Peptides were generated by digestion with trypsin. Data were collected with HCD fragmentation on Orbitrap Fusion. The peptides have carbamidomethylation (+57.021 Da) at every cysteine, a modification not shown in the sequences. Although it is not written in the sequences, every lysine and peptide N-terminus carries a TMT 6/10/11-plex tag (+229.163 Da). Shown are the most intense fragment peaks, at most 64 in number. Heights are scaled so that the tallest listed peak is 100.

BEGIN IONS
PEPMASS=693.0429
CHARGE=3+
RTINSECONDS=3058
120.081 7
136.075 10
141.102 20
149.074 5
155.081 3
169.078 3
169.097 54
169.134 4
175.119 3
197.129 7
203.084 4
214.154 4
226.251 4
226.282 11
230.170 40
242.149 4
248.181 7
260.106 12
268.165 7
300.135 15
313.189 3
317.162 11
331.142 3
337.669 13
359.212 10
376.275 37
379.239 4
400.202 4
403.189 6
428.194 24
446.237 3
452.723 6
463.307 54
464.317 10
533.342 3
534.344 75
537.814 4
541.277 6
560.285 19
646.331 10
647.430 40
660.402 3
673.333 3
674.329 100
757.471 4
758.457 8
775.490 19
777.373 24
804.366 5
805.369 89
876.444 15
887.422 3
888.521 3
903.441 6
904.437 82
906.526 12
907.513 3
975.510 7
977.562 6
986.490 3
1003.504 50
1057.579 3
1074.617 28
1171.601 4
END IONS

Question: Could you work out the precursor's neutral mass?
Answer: Taking the proton mass 1.00728 off the m/z and then multiplying by 3 gives 2076.107 Da.

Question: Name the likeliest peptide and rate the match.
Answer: ESNNMVVPAMQLASK
Posterior probability: 0.99
Other contenders: none in contention

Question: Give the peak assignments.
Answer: internal-PA-28 141.10; internal-PA 169.10; internal-VP-28 169.13; internal-VP 197.13; internal-AM 203.08; internal-QL-28 214.15; whole tag 230.17; internal-QL 242.15; internal-MQ 260.11; internal-VPA 268.17; internal-PAM 300.14; internal-QLA 313.19; internal-AMQ 331.14; b1 359.21; y1 376.28; y5-18(2+) 379.24; internal-PAMQ 428.19; y2 463.31; y3 534.34; y8(2+) 537.81; internal-PAMQL 541.28; b3 560.29; a4 646.33; y4 647.43; b4 674.33; y5-18 757.47; y5-17 758.46; y5 775.49; a5 777.37; b5 805.37; a6 876.44; y6-18 888.52; b6 904.44; y6 906.53; a7 975.51; y7 977.56; b7 1003.50; y8-17 1057.58; y8 1074.62; b9 1171.60